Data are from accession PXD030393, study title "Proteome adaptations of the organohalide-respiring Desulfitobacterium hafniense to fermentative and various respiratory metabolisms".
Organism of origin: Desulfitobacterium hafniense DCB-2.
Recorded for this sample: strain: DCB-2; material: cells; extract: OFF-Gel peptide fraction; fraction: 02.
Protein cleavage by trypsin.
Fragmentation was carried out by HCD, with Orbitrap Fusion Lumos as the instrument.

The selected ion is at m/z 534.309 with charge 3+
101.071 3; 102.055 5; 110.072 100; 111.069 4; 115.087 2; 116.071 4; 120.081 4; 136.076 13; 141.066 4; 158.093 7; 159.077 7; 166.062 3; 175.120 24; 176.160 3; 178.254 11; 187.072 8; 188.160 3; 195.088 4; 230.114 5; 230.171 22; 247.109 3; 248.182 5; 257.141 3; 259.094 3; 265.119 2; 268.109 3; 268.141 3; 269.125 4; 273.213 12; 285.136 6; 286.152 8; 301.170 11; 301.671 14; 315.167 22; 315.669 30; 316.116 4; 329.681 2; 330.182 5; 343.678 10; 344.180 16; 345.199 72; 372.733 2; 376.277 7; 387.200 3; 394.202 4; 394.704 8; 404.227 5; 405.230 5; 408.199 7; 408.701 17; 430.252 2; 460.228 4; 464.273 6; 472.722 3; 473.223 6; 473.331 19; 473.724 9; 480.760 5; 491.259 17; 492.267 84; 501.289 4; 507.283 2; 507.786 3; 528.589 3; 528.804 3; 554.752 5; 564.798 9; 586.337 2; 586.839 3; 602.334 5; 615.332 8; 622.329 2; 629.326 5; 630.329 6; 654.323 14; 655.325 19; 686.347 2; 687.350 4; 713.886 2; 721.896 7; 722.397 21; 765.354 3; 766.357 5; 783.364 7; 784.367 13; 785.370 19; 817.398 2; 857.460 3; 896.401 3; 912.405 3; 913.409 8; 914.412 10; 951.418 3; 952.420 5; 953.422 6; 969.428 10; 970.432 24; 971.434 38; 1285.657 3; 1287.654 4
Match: [TMT6plex]-AEANIERDPK[TMT6plex], probability 90%
Modified residues: a TMT 6/10/11-plex tag on the N-terminus and a TMT 6/10/11-plex tag on K10; Formula: C63[13C]8H119N17[15N]2O22; Calculated monoisotopic mass: 1599.8986 Da; Intensity explained: 11%; Bonds covered: 7 of 9; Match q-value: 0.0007; From protein: Translation initiation factor IF-3 (infC, B8FZK0); Organism: Desulfitobacterium hafniense; Order not shown by the fragments: A1-E2, I5-E6
Marked peaks:
ion	m/z
E immonium	102.06
intact tag	230.17
a1	273.21
y4++	372.73
y1	376.28
b2	430.25
y2	473.33
b3	501.29
b7++	507.28
b7++ M+1	507.79
b8++	564.80
y8++	586.34
y8++ M+1	586.84
b4	615.33
b6	857.46